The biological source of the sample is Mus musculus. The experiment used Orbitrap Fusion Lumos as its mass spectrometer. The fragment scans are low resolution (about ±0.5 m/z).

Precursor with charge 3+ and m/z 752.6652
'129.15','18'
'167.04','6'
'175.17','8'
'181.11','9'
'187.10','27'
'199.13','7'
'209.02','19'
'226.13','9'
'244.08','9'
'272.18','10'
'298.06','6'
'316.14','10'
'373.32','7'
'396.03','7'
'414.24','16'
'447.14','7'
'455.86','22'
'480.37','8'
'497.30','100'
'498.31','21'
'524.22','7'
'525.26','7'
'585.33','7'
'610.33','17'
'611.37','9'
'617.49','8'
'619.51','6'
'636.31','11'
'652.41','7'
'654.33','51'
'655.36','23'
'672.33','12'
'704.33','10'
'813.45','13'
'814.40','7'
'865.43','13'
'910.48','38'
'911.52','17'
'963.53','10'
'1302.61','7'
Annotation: none made
Candidate sequences: unidentified